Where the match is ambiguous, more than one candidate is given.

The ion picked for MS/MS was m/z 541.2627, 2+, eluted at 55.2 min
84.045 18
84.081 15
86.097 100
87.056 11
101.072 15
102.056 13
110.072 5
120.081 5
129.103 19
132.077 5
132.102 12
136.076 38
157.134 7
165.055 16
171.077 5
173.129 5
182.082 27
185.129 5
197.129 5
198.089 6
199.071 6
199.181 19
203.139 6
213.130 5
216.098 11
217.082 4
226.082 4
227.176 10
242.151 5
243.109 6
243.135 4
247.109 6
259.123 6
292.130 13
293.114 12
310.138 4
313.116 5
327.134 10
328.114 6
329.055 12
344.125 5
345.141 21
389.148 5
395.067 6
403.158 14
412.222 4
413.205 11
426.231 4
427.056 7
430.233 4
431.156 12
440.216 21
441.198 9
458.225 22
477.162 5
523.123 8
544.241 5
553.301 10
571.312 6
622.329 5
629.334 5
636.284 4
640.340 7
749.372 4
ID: QSEIISNQY
ID confidence: high, 99%
Competing matches: none
PTMs: none
Explained intensity: 62%
Cleavages seen: 6 of 8
From protein: Peroxisome proliferator-activated receptor gamma coactivator 1-alpha (PPARGC1A, Q9UBK2)
Observed mass: 1080.511 Da
Labelled peaks:
ion	m/z
imm. E-H2O	84.045
imm. L/I	86.097
imm. N	87.056
a1+	101.072
imm. E	102.056
imm. Y	136.076
y1+	182.082
b2-H2O+	198.089
b2-NH3+	199.071
int II-CO	199.181
b2+	216.098
int SE	217.082
int II	227.176
int NQ	243.109
int EI	243.135
y2-H2O+	292.130
y2-NH3+	293.114
y2+	310.138
b3-H2O+	327.134
b3-NH3+	328.114
b3+	345.141
a4+	430.233
b4-H2O+	440.216
b4-NH3+	441.198
b4+	458.225
b5-H2O+	553.301
b5+	571.312

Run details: Source species: Homo sapiens. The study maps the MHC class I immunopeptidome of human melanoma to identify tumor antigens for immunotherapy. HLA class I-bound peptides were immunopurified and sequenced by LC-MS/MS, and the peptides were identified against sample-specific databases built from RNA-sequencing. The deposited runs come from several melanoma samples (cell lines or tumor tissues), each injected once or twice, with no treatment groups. Recorded for this sample: extract: MHC class I immunoprecipitated peptides. Which protease was used? None; the peptides were measured undigested. Spectra were acquired on orbitrap.